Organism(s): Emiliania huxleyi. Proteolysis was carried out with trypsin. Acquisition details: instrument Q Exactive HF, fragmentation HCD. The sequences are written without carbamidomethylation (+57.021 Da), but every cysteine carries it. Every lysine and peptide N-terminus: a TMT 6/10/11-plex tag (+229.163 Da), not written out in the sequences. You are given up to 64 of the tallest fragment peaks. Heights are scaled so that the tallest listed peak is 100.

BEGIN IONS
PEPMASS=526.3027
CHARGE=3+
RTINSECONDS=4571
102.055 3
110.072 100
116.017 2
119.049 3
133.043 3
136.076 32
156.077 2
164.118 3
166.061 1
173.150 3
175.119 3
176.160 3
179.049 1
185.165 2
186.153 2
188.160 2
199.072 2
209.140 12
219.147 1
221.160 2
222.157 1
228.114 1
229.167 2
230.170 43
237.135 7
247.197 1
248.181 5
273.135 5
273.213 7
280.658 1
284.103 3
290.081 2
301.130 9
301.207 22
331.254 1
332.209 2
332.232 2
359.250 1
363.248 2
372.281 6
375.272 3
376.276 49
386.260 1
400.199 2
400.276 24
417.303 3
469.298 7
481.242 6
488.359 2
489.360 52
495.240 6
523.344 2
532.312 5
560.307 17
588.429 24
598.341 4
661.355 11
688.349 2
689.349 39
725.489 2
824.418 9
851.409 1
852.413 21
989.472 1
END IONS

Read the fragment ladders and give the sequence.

From precursor m/z 526.3027 and charge 3+, the neutral mass comes to 1575.886 Da.

Stepping through the y ions from the C-terminus, beginning from water plus a proton (19.018):
y1 376.276: +357.258 = K(+229.16)
y2 489.360: +113.084 = L/I
y3 588.429: +99.069 = V
y4 725.489: +137.060 = H
From: last y ion; to: whole peptide (MH+); difference: 851.40 = residues left unassigned

b ions in order from the N-terminus, measured from a proton (1.007):
b1 301.207: +300.200 = A with the terminal +229.16
b2 400.276: +99.069 = V
b3 560.307: +160.031 = C(+57.02)
b4 689.349: +129.042 = E
b5 852.413: +163.064 = Y
b6 989.472: +137.059 = H
From the last b ion to the whole peptide (MH+, less water): 569.41 = residues left unassigned

It matches AVCEYHVIK, which is 1575.885 Da by calculation. The mass differences alone cannot distinguish L from I.

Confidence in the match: 0.99
Matched peaks: 102.06 -> E immonium | 110.07 -> H immonium | 133.04 -> C(cam) immonium | 136.08 -> Y immonium | 209.14 -> int(HV-CO) | 230.17 -> cleaved tag | 237.14 -> int(HV) | 273.14 -> int(YH-CO) | 273.21 -> a1 | 290.08 -> int(CE) | 301.13 -> int(YH) | 301.21 -> b1 | 359.25 -> y1-NH3 | 363.25 -> y4++ | 372.28 -> a2 | 376.28 -> y1 | 400.20 -> int(YHV) | 400.28 -> b2 | 489.36 -> y2 | 495.24 -> b6++ | 532.31 -> a3 | 560.31 -> b3 | 588.43 -> y3 | 661.36 -> a4 | 689.35 -> b4 | 725.49 -> y4 | 824.42 -> a5 | 852.41 -> b5 | 989.47 -> b6